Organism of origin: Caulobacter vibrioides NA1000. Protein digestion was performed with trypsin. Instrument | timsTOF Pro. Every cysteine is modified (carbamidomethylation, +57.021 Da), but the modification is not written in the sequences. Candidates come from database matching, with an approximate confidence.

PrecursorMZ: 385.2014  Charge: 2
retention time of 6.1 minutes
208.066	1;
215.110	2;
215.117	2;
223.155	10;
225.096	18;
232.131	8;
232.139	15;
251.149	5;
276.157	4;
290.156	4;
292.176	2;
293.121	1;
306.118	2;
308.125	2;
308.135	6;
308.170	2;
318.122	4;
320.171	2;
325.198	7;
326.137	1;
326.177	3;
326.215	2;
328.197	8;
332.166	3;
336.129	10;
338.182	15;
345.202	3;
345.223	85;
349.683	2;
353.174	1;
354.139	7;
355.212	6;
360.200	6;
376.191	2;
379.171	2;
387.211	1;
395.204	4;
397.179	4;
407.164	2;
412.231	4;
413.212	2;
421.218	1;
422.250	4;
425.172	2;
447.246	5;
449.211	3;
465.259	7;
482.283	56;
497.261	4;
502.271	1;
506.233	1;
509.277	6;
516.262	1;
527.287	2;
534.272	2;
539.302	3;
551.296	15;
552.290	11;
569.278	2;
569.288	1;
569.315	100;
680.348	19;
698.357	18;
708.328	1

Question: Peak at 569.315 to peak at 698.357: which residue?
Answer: The observed gap, 129.042, agrees with the residue mass of glutamate (E), 129.043.

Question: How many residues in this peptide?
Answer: The peptide has 7 residues.

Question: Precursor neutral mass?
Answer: 768.388 Da, obtained as 2 × (m/z − 1.00728).

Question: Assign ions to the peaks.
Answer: 232.14 is y2, 345.22 is y3, 482.28 is y4, 569.32 is y5, 698.36 is y6, 349.68 is y6²⁺, 425.17 is b4, 215.12 is y2-NH3, 328.20 is y3-NH3, 465.26 is y4-NH3, 551.30 is y5-H2O, 552.29 is y5-NH3, 276.16 is y5-H2O²⁺, 680.35 is y6-H2O, 407.16 is b4-H2O, 397.18 is a4, 376.19 is prec-H2O²⁺, 223.16 is internal-HI-CO, 225.10 is internal-SH, 251.15 is internal-HI, 308.17 is internal-HIG, 320.17 is internal-SHI-H2O, 336.13 is internal-ESH-H2O, 338.18 is internal-SHI, 354.14 is internal-ESH, 395.20 is internal-SHIG

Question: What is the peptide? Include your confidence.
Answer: AESHIGR
Confidence: 99%